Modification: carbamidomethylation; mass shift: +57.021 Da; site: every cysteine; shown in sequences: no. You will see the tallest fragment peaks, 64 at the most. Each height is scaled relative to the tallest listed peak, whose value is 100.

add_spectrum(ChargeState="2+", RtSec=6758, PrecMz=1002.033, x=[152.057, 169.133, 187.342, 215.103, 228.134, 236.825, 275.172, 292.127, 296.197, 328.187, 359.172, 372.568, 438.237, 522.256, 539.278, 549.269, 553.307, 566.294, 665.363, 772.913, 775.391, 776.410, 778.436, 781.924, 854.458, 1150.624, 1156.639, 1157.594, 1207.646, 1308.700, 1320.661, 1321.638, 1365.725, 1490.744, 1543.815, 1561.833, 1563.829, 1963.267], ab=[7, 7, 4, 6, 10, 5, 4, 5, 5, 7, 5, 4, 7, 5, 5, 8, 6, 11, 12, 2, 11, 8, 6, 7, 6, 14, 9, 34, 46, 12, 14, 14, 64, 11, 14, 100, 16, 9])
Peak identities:
275.172	y2 +QK
438.237	y3 +Y
566.294	y4 +Q
665.363	y5 +V
778.436	y6 +L
1150.624	y9 +PFQ
1207.646	y10 +G
1308.700	y11 +T
1365.725	y12 +G
1561.833	y14 +PV
215.103	b2 +VD
328.187	b3 +L
539.278	b5 +NP
549.269	y4-NH3
1543.815	y14-H2O
772.913	y14-NH3++
522.256	b5-NH3
228.134	int(LN)
Top hit: VDLNPVGTGPFQLVQYQK 99%
PTMs: none
Monoisotopic mass: 2002.0524 Da
Backbone bonds with an ion: 13 of 17
Neutral mass: 2002.051 Da
Residues whose order the peaks leave open: V1-D2, P10-Q12, Q17-K18

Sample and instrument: Source species: Salmonella enterica subsp. enterica serovar Typhimurium str. 14028S. The study examines how Salmonella Typhimurium adapts its proteome to growth outside the host, combining nutrient-rich (LB) or minimal (PCN) medium with growth temperatures from 8 °C to 37 °C. Whole-cell lysates of wild-type cultures at late-log phase were analysed by label-free quantification, with three biological replicates per condition. Each lower temperature was compared with 37 °C in the same medium. Recorded for this sample: strain: 14028s (NCTC 12023); genotype: wild type; material: whole cell lysate; treatment: growth temperature 20 °C; medium: LB medium. Proteins were subjected to digestion with trypsin. The instrument was Q Exactive.